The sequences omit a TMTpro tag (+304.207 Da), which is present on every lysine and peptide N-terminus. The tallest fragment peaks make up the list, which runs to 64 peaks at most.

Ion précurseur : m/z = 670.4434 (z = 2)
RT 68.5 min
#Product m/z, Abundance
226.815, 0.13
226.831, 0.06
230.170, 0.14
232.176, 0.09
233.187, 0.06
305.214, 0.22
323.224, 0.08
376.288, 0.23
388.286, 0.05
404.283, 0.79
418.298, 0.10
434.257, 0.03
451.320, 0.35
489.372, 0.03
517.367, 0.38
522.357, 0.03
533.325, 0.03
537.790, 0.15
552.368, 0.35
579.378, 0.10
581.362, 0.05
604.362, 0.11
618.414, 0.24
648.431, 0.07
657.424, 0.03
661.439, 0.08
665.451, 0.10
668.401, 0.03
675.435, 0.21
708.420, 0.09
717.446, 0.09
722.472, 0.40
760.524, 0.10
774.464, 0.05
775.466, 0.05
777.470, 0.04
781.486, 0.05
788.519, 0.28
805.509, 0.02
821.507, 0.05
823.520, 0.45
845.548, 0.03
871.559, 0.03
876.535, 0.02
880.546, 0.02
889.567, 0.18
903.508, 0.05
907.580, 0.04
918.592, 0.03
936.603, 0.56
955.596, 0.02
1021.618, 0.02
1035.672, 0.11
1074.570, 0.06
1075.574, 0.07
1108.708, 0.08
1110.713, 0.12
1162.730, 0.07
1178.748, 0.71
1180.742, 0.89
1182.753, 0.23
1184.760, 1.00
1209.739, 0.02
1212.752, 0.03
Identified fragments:
y1+ +K: 451.32
y2+ +T: 552.37
y3+ +L: 665.45
y4+ +G: 722.47
y5+ +T: 823.52
y6+ +L: 936.60
b1+ +V: 404.28
b2+ +L: 517.37
b3+ +T: 618.41
b4+ +G: 675.44
b5+ +L: 788.52
b6+ +T: 889.57
y3-NH3+: 648.43
y5-H2O+: 805.51
y6-H2O+: 918.59
b4-H2O+: 657.42
b6-H2O+: 871.56
a1+: 376.29
a2+: 489.37
a5+: 760.52
prec-H2O++: 661.44
cleaved tag: 305.21
First choice: VLTGLTK
Confidence: 99%
Close rivals: none
Modified residues: only the fixed ones
Molecular formula: C49[13C]14H112N10[15N]4O16
Mass error: -0.7 ppm
Explained intensity: 49%
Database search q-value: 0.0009
Precursor neutral mass: 1338.872 Da

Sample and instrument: Digestion of the proteins employed trypsin. Acquired on Orbitrap Fusion Lumos.